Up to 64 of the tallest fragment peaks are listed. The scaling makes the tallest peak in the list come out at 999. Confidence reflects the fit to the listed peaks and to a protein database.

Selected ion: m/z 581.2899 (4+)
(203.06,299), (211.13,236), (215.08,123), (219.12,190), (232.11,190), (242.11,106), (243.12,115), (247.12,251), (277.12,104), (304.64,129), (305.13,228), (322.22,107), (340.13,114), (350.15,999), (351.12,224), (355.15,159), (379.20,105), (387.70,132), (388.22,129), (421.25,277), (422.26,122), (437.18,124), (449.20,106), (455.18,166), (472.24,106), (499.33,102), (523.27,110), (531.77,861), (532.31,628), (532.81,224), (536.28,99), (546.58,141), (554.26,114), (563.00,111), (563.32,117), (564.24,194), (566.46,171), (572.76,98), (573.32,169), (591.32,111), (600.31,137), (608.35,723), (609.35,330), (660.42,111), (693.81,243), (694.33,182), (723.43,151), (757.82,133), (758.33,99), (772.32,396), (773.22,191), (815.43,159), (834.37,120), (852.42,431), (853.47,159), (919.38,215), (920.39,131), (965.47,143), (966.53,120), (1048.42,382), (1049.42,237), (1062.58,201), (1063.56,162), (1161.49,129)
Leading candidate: GPKSDDDGFEIVPIEDPAKHR, probability 99%
Modified residues: none; Theoretical neutral mass: 2321.1288 Da; Intensity explained: 40%; Bond coverage: 11 of 20; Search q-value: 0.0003; Organism: Homo sapiens; Observed mass: 2321.130 Da; Order not fixed by the main ion series: G1-D5, D7-G8, P17-R21
Fragment ions:
mz,ion
243.12,b5^2
304.64,y5^2
531.77,y9^2
591.32,y5-NH3
600.31,b6
608.35,y5
609.35,y5+i
723.43,y6
772.32,b8
773.22,b8+i
852.42,y7
853.47,y7+i
919.38,b9
920.39,b9+i
965.47,y8
1048.42,b10
1049.42,b10+i
1062.58,y9
1063.56,y9+i
1161.49,b11

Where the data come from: Species sampled: Homo sapiens. The sample: strain: HEK293A; material: cells; genotype: co-transfected NTD-RRP1B and CTD-PP1g split TurboID; treatment: biotin labeling; time: 4 h biotin labeling; extract: streptavidin affinity purification, on-bead digestion. Digestion was done with trypsin. Mass spectrometer LTQ Orbitrap, fragmentation HCD. Fragment tolerance: 0.5 m/z.